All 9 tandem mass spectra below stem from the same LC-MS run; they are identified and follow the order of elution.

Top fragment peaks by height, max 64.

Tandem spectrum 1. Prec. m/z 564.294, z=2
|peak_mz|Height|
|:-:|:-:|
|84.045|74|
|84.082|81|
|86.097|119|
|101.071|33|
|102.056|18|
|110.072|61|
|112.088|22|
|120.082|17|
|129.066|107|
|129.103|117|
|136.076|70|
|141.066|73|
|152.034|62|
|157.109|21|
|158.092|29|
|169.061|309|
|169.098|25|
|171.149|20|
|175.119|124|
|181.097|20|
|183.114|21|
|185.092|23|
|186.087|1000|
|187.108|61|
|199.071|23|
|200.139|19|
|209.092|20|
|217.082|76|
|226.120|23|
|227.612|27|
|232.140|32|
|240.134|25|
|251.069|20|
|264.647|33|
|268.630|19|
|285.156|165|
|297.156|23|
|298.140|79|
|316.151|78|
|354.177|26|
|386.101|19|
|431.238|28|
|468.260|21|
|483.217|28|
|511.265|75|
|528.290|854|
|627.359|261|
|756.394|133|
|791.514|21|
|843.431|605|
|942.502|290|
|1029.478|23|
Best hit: GQVSEVPAGAGR
Probability correct: 99%
Monoisotopic mass: 1126.5731 Da
Protein: Lipoprotein (MXAN_5986, Q1CZQ2)
Peaks accounted for: imm E-H2O at 84.05, imm Q at 101.07, imm E at 102.06, imm R-NH3 at 112.09, int AG at 129.07, y1-H2O at 157.11, a2 at 158.09, b2-NH3 at 169.06, int PA at 169.10, y1 at 175.12, b2 at 186.09, int VS at 187.11, int SE-H2O at 199.07, int SE at 217.08, int PAG at 226.12, y2 at 232.14, y6²⁺ at 264.65, b3 at 285.16, int PAGA at 297.16, int VSE-H2O at 298.14, int VSE at 316.15, b4-H2O at 354.18, y5 at 431.24, b5-H2O at 483.22, y6-NH3 at 511.27, y6 at 528.29, y7 at 627.36, y8 at 756.39, y9 at 843.43, y10 at 942.50

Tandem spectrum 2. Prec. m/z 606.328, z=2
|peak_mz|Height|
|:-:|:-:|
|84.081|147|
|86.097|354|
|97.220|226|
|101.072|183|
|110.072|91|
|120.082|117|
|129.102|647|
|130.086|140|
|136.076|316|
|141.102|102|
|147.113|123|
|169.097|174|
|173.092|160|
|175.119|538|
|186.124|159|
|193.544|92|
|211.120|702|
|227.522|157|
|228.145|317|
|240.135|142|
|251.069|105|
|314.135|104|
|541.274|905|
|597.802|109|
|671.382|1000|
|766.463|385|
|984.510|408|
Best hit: ARPTDPLSQAR
Probability correct: 90%
Monoisotopic mass: 1210.6418 Da
Protein: Tetratricopeptide repeat protein (MXAN_3329, Q1D745)
Peaks accounted for: imm L/I at 86.10, imm Q at 101.07, y1 at 175.12, b2-NH3 at 211.12, b2 at 228.15, int PTD at 314.14, b5 at 541.27, y6 at 671.38, y9 at 984.51

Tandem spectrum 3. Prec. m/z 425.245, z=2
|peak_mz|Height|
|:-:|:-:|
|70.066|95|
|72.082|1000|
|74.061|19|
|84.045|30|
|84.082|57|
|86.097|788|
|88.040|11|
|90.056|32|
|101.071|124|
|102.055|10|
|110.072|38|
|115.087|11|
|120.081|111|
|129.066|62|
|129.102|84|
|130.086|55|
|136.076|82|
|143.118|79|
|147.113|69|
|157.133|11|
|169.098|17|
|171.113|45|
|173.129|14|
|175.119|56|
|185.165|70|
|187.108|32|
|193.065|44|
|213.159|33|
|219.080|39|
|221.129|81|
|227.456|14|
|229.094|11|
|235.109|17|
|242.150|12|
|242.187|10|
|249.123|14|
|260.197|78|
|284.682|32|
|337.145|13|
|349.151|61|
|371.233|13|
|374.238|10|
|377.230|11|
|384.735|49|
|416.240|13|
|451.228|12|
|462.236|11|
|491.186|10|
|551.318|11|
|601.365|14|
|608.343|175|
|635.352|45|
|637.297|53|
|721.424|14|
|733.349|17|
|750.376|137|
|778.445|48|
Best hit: AGLGYQLK
Probability correct: 99%
Monoisotopic mass: 848.4756 Da
Protein: Bacterial Ig-like domain (Group 1)/fibronectin type III domain protein (MXAN_5837, Q1D049)
Peaks accounted for: imm Q-NH3 at 84.05, imm K-NH3 at 84.08, imm L/I at 86.10, a2 at 101.07, b2 at 129.07, y1-H2O at 129.10, y1-NH3 at 130.09, imm Y at 136.08, y1 at 147.11, b3 at 242.15, y2-H2O at 242.19, y2 at 260.20, int GYQ at 349.15, y3-NH3 at 371.23, precursor-H2O²⁺ at 416.24, b5 at 462.24, y4 at 551.32, y5 at 608.34, y6 at 721.42, y7 at 778.45

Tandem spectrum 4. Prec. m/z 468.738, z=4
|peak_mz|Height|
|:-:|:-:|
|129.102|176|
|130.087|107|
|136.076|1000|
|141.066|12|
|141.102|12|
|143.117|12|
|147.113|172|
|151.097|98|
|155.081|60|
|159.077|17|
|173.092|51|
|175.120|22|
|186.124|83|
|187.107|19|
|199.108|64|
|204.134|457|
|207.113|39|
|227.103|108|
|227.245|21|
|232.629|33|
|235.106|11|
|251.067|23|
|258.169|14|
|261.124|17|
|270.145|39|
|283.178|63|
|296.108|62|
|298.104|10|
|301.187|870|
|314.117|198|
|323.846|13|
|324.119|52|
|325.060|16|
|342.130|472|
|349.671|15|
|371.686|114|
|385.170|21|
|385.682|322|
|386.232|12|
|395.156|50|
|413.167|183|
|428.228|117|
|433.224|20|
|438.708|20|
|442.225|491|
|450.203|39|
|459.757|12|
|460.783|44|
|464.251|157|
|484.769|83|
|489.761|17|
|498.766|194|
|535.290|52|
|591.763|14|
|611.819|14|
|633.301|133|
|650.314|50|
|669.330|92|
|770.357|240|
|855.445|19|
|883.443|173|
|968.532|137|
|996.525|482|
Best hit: TYRPDHLIPEDAYPGK
Probability correct: 99%
Monoisotopic mass: 1870.9214 Da
Protein: Alkaline phosphatase (MXAN_1389, Q1DCH7)
Peaks accounted for: y1-H2O at 129.10, y1-NH3 at 130.09, imm Y at 136.08, y1 at 147.11, y3²⁺ at 151.10, int PG at 155.08, y2-H2O at 186.12, y2-NH3 at 187.11, int PE-CO at 199.11, y2 at 204.13, int AY-CO at 207.11, int PE at 227.10, y4²⁺ at 232.63, int AY at 235.11, int YP at 261.12, y3-H2O at 283.18, y3 at 301.19, int PED-H2O at 324.12, int PED at 342.13, b6²⁺ at 385.68, int PEDA at 413.17, b7-H2O²⁺ at 433.22, y8²⁺ at 438.71, b7²⁺ at 442.23, y4 at 464.25, b8-H2O²⁺ at 489.76, b8²⁺ at 498.77, y5 at 535.29, b10²⁺ at 611.82, b5 at 633.30, y6 at 650.31, b11²⁺ at 669.33, b6 at 770.36, a7 at 855.45, b7 at 883.44, a8 at 968.53, b8 at 996.53

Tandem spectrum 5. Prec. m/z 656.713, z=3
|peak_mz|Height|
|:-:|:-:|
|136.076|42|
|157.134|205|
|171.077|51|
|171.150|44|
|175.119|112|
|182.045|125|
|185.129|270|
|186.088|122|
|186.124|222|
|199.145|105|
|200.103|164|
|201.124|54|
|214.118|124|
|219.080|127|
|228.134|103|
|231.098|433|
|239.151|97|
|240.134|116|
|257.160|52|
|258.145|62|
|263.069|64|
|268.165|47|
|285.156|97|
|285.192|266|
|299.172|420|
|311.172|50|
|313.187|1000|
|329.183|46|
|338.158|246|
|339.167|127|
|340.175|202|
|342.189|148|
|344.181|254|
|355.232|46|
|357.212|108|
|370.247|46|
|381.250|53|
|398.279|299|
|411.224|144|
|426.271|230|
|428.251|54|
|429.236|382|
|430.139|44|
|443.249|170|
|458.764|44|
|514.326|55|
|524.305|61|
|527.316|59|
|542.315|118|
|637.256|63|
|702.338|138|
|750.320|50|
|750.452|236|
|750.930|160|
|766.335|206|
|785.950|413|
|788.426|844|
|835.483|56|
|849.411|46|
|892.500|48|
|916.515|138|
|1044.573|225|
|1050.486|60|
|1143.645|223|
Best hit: LANVAGSLVVQKPGTATVSR
Probability correct: 90%
Monoisotopic mass: 1967.1164 Da
Protein: D-beta-D-heptose 7-phosphate kinase (MXAN_4710, Q1D3A1)
Peaks accounted for: a2 at 157.13, y1 at 175.12, b2 at 185.13, int VAG at 228.13, int GSL-H2O at 240.13, int GSL at 258.15, int ANV at 285.16, b3 at 299.17, int AGSL at 329.18, int GSLV at 357.21, y9²⁺ at 458.76, y16²⁺ at 785.95, y8 at 788.43, y17²⁺ at 835.48, y18²⁺ at 892.50, y9 at 916.52, y10 at 1044.57, y11 at 1143.65

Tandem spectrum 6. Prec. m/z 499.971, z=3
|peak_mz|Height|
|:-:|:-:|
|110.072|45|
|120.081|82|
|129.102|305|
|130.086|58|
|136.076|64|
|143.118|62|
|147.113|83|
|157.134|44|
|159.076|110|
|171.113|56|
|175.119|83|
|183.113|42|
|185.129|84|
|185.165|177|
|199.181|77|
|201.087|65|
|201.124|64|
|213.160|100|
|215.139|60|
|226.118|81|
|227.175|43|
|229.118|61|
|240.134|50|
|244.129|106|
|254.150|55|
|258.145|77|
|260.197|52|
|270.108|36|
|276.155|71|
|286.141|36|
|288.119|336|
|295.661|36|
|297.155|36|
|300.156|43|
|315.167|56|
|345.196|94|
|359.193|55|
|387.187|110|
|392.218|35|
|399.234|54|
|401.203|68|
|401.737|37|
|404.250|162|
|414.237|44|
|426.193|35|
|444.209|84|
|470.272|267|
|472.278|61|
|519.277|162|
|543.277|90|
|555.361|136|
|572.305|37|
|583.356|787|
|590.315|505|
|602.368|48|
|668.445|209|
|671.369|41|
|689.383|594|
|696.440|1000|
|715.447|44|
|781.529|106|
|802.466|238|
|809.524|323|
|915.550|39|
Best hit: RLEALLIVADKEK
Probability correct: 99%
Monoisotopic mass: 1496.8926 Da
Protein: ATP-dependent protease subunit HslV (hslV, Q1D802)
Peaks accounted for: y1-H2O at 129.10, y1-NH3 at 130.09, int VA-CO at 143.12, y1 at 147.11, int AL-CO at 157.13, int VA at 171.11, int AL at 185.13, int IV-CO at 185.17, int LL-CO at 199.18, int EA at 201.09, int IV at 213.16, int LL at 227.18, int DK at 244.13, y2-H2O at 258.15, y2 at 276.16, int VAD at 286.14, y5²⁺ at 295.66, int ADK at 315.17, y6²⁺ at 345.20, b3 at 399.23, y7²⁺ at 401.74, y3 at 404.25, int VADK at 414.24, int ADKE at 444.21, b4 at 470.27, y4 at 519.28, a5 at 555.36, y5-H2O at 572.31, b5 at 583.36, y5 at 590.32, a6 at 668.45, y6-H2O at 671.37, y6 at 689.38, b6 at 696.44, a7 at 781.53, y7 at 802.47, b7 at 809.52, y8 at 915.55

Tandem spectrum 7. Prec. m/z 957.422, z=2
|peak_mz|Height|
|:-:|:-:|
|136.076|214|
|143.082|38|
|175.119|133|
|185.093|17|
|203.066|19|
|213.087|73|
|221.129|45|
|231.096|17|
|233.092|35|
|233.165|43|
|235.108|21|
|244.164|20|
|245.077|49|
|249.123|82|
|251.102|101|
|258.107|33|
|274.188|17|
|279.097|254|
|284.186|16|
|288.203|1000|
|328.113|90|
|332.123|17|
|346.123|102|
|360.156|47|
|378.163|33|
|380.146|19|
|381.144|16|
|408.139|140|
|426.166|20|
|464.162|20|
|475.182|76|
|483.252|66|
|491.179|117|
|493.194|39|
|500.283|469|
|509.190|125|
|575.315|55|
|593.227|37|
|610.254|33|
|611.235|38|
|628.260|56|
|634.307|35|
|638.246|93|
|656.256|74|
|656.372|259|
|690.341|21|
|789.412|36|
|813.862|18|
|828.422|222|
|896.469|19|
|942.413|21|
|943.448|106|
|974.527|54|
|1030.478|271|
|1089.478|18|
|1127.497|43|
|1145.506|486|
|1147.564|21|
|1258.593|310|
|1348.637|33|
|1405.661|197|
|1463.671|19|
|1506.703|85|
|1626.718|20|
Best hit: YDETFIDSDGDGVPDIR
Probability correct: 99%
Monoisotopic mass: 1912.8327 Da
Protein: OmpA domain protein (MXAN_2090, Q1DAK4)
Peaks accounted for: imm Y at 136.08, y1 at 175.12, int PD-CO at 185.09, int DS at 203.07, int PD at 213.09, int TF-CO at 221.13, int ET at 231.10, int DE at 245.08, int TF at 249.12, a2 at 251.10, b2 at 279.10, y2 at 288.20, int DET-H2O at 328.11, int DET at 346.12, int ETF-H2O at 360.16, int ETF at 378.16, a3 at 380.15, b3 at 408.14, y4-NH3 at 483.25, b4-H2O at 491.18, int DETF at 493.19, y4 at 500.28, b4 at 509.19, a5 at 628.26, b5-H2O at 638.25, b5 at 656.26, y6 at 656.37, y8 at 828.42, y9 at 943.45, y10 at 1030.48, y11-H2O at 1127.50, y11 at 1145.51, y12 at 1258.59, y13 at 1405.66, y14 at 1506.70

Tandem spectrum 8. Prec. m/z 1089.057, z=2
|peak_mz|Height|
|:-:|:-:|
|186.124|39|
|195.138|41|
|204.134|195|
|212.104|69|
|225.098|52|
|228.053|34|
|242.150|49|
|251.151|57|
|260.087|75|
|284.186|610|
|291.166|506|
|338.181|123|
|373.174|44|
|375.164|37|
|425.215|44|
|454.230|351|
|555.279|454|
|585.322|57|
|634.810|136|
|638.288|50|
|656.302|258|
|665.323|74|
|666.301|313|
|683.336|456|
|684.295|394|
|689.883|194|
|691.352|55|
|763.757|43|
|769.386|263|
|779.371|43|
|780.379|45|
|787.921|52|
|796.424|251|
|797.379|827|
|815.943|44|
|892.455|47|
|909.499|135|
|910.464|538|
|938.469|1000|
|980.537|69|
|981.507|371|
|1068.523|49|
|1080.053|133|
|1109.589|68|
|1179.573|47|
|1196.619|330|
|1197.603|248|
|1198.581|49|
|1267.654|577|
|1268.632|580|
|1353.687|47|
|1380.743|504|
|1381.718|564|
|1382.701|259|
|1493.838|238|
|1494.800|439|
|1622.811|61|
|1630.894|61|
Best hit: SGDLSSHLIASEALIQTYSGK
Probability correct: 99%
Monoisotopic mass: 2176.1012 Da
Protein: Tetratricopeptide repeat protein (MXAN_5319, Q1D1K3)
Peaks accounted for: y2-H2O at 186.12, y2 at 204.13, int SH at 225.10, int IQ at 242.15, int HL at 251.15, b3 at 260.09, y3 at 291.17, int SHL at 338.18, b4 at 373.17, int LSSH at 425.22, y4 at 454.23, y5 at 555.28, b13²⁺ at 634.81, a7 at 656.30, y6-H2O at 665.32, y6-NH3 at 666.30, y6 at 683.34, b7 at 684.30, b14²⁺ at 691.35, a8 at 769.39, b8-H2O at 779.37, y7 at 796.42, b8 at 797.38, y15²⁺ at 815.94, b9-H2O at 892.46, y8 at 909.50, b9 at 910.46, y9 at 980.54, b10 at 981.51, b11 at 1068.52, precursor-H2O²⁺ at 1080.05, y10 at 1109.59, b12-H2O at 1179.57, y11 at 1196.62, y12 at 1267.65, b13 at 1268.63, y13 at 1380.74, b14 at 1381.72, y14 at 1493.84, b15 at 1494.80, b16 at 1622.81, y15 at 1630.89

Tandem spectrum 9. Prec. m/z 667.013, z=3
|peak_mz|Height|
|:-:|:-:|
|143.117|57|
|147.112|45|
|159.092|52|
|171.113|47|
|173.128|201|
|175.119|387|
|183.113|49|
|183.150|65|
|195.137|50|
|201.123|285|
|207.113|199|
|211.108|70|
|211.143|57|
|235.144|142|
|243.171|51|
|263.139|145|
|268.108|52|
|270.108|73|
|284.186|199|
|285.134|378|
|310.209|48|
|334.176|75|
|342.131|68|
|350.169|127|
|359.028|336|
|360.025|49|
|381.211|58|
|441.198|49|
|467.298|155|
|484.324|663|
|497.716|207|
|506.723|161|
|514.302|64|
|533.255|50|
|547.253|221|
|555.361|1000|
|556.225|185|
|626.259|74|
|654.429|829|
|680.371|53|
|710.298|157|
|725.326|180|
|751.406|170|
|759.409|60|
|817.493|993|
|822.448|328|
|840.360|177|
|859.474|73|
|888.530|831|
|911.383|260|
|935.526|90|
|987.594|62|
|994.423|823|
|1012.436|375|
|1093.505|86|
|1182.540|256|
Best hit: FHPEDVDATVAYVAPLVR
Probability correct: 99%
Monoisotopic mass: 1998.0211 Da
Protein: Peptidase, S37 family (MXAN_2253, Q1DA49)
Peaks accounted for: int VA-CO at 143.12, int VA at 171.11, int TV-CO at 173.13, y1 at 175.12, int TV-H2O at 183.11, int PL-CO at 183.15, int TV at 201.12, int PL at 211.14, int YV-CO at 235.14, int YV at 263.14, b2 at 285.13, int VAY at 334.18, int PED at 342.13, int PEDV at 441.20, y4-NH3 at 467.30, y4 at 484.32, b9-H2O²⁺ at 497.72, b9²⁺ at 506.72, b10-H2O²⁺ at 547.25, y5 at 555.36, int PEDVD at 556.23, b5 at 626.26, y6 at 654.43, b6 at 725.33, y7 at 817.49, b7 at 840.36, y8 at 888.53, b8 at 911.38, y9 at 987.59, b9-H2O at 994.42, b9 at 1012.44, b11 at 1182.54

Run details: The specimen is from Myxococcus xanthus DK 1622. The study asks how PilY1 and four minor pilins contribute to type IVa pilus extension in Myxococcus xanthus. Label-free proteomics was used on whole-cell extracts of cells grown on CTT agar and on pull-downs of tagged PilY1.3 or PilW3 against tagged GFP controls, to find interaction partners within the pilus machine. Conditions of this sample: strain: DK1622 derivative. Digestion of the proteins employed trypsin. The mass spectrometer used for acquisition was Q Exactive.